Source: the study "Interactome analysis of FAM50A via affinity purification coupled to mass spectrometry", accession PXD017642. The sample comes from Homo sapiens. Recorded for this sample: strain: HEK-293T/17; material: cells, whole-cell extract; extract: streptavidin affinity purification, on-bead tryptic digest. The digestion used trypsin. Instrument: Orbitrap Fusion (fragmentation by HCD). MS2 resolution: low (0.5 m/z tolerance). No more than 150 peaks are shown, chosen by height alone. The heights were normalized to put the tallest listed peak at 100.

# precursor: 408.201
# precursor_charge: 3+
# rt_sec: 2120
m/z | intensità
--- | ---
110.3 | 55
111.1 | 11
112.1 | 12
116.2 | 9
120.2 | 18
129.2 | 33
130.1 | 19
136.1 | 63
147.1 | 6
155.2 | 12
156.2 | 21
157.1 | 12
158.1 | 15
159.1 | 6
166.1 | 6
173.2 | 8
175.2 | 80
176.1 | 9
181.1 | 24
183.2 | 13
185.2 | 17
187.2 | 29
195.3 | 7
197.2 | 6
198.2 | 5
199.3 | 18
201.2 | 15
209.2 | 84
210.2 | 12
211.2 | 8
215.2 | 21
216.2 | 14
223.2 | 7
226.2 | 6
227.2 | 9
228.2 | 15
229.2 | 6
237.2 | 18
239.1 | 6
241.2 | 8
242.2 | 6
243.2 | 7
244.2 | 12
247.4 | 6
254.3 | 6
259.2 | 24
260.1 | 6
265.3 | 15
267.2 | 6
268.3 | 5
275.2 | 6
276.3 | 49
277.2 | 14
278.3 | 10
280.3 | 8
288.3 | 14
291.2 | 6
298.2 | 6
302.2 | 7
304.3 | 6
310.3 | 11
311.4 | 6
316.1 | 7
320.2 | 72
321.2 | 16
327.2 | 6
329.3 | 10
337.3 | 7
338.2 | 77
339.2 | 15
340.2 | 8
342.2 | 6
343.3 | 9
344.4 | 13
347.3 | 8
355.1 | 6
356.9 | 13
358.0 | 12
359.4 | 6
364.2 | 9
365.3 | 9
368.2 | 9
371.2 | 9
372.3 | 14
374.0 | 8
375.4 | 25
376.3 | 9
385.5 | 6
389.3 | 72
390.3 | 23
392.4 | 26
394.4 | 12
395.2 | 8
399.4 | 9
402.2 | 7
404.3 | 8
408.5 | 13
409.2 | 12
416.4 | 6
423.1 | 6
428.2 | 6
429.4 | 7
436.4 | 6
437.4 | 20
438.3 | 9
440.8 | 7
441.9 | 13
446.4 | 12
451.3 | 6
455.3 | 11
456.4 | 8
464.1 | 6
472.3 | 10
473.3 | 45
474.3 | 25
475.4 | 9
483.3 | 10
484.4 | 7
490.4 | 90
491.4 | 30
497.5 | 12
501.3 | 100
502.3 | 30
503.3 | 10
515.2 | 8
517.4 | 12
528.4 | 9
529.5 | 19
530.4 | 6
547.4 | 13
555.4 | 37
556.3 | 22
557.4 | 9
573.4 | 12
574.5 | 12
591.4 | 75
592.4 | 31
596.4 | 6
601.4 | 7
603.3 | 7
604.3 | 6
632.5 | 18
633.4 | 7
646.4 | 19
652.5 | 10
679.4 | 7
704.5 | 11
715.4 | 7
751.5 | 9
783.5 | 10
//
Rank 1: EGGMAAYPVATR
Match confidence: 95%
Other contenders: -
Mods: none | Bonds covered: 7 of 11 | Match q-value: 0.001 | Organism: Homo sapiens | Order not fixed by the main ion series: M4-A6, Y7-V9
Labelled peaks:
ion	m/z
imm(Y)	136.1
y1	175.2
b2	187.2
b3	244.2
b6^2 or y2-NH3	259.2
y2	276.3
y3	347.3
y7^2 or b8^2	389.3
y4 or b5	446.4
y9^2	490.4
b6	517.4
y11^2	547.4